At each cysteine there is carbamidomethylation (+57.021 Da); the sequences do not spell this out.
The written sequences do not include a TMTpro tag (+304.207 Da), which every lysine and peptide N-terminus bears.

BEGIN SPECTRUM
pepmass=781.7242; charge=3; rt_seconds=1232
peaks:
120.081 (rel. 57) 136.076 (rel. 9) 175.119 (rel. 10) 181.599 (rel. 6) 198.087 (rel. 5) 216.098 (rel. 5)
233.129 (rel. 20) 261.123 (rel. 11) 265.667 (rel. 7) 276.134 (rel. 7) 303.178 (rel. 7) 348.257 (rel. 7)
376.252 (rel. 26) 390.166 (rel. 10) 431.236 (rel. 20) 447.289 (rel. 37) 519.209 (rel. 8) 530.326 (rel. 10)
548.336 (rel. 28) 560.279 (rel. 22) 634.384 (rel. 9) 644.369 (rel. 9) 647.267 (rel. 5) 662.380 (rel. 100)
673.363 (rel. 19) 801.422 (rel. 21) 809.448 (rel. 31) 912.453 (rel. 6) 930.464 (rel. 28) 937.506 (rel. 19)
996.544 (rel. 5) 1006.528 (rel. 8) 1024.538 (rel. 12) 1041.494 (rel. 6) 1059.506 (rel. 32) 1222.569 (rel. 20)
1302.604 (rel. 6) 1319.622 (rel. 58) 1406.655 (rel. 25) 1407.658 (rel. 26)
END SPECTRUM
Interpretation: AATNFQSPYEEQLEQQR
Match probability: 0.99
PTMs: only the fixed ones
Formula: C95[13C]7H156N26[15N]2O35
Calculated monoisotopic mass: 2342.1463 Da
Intensity explained: 98%
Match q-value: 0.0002
Source protein: Golgi integral membrane protein 4 (Golim4, Q8BXA1)
Location: 362-378
Protein's organism: Mus musculus
Observed mass: 2342.151 Da
Explained peaks: b(4) = 662.380; y(10) = 1319.622; immonium F = 120.081; b(2) = 447.289; y(8) = 1059.506; b(5) = 809.448; b(3) = 548.336; y(7) = 930.464; b(1) = 376.252; y(11) isotope = 1407.658; y(11) = 1406.655; y(4) = 560.279; y(6) = 801.422; PY-CO internal = 233.129; y(9) = 1222.569; y(3) = 431.236; b(6) = 937.506; y(5) = 673.363; b(7) = 1024.538; PY internal = 261.123; b(3)-H2O = 530.326; PYE internal = 390.166; y(1) = 175.119; immonium Y = 136.076; b(4)-H2O = 644.369; a(4) = 634.384; b(7)-H2O = 1006.528; PYEE internal = 519.209; FQ internal = 276.134; y(2) = 303.178; a(1) = 348.257; y(10)-NH3 = 1302.604; y(7)-H2O = 912.453; y(8)-H2O = 1041.494; PYEEQ internal = 647.267; TN-H2O internal = 198.087; a(7) = 996.544; TN internal = 216.098

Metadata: The biological material was derived from Mus musculus. Experimental condition: multiplex: pooled TMTpro-16plex channels of mixed experimental conditions. The peptides come from proteins digested with trypsin. Peptides were fragmented with HCD and the spectra were recorded on Orbitrap Eclipse.